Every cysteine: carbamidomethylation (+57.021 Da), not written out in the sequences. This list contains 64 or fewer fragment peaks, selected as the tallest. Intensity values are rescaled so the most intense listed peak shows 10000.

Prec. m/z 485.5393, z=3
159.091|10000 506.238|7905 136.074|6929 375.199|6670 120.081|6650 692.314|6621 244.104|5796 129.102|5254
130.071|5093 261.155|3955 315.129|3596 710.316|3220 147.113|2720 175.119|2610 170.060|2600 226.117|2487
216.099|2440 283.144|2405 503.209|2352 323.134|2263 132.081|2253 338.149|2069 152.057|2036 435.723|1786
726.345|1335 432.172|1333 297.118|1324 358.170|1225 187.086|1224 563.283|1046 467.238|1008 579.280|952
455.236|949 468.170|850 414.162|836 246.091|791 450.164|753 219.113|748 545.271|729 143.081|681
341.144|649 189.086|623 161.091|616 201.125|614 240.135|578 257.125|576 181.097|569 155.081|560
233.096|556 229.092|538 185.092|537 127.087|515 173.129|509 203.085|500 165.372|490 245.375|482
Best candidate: STNEAMEWMNNK
ID confidence: confident
Modified residues: none | Calculated mass: 1453.5966 Da | Precursor mass error: -0.4 ppm | Matched intensity: 46% | Protein: Heat shock 70 kDa protein 4 (HSPA4, P34932) | Location: 737-748 | Observed mass: 1453.596 Da | Order not fixed by the main ion series: S1-T2, N3-E4, M6-E7
Annotation: 129.102 = y1-H2O, 147.113 = y1, 159.091 = immonium W, 161.091 = a2, 189.086 = b2, 261.155 = y2, 297.118 = internal NEA-H2O, 315.129 = internal NEA, 338.149 = y5-NH3^2, 358.170 = y3-NH3, 375.199 = y3, 414.162 = b4-H2O, 432.172 = b4, 503.209 = b5, 506.238 = y4, 692.314 = y5

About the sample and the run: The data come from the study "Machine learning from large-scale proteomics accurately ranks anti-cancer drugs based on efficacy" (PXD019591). Sample organism: Homo sapiens. Recorded for this sample: material: cancer cell line. Proteins were cut into peptides with trypsin. Mass spectrometer: Q Exactive Plus.